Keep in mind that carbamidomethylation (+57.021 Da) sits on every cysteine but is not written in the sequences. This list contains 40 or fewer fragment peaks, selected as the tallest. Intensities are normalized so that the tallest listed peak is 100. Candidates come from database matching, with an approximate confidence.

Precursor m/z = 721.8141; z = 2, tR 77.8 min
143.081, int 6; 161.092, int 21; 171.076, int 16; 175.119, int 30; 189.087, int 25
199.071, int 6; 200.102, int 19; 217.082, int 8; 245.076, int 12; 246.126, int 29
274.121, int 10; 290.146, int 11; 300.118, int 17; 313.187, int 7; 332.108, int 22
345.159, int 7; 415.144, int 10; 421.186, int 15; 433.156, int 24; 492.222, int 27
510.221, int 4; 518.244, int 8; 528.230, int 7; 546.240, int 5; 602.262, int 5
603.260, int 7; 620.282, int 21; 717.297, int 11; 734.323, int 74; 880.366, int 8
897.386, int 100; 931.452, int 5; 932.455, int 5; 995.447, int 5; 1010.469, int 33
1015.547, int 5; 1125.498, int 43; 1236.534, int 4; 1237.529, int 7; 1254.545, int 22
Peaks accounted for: 175.119 = y1; 290.146 = y2; 421.186 = y3; 492.222 = y4; 620.282 = y5; 734.323 = y6; 897.386 = y7; 1010.469 = y8; 1125.498 = y9; 1254.545 = y10; 189.087 = b2; 433.156 = b4; 546.240 = b5; 603.260 = y5-NH3; 717.297 = y6-NH3; 880.366 = y7-NH3; 1236.534 = y10-H2O; 171.076 = b2-H2O; 300.118 = b3-H2O; 415.144 = b4-H2O; 528.230 = b5-H2O; 161.092 = a2; 518.244 = a5; 199.071 = int(SE-H2O); 200.102 = int(QA); 217.082 = int(SE); 245.076 = int(ED); 332.108 = int(SED)
Candidate peptides: {"TSEDLYNQAMDR": 0.99}
Modifications: none | Elemental formula: C58H91N17O24S | Matched intensity: 87% | Bonds covered: 10 of 11 | Protein match: oxoglutarate dehydrogenase (succinyl-transferring) (B9G79_05650, A0A1Z3N6K0) | Protein's organism: Bdellovibrio bacteriovorus | Precursor neutral mass: 1441.614 Da

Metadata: Recorded for this sample: organism: Bdellovibrio bacteriovorus; material: cells; extract: whole cell extract; method: Q Exactive, HCD, 120 min gradient. Enzyme: trypsin. The method of fragmentation was HCD.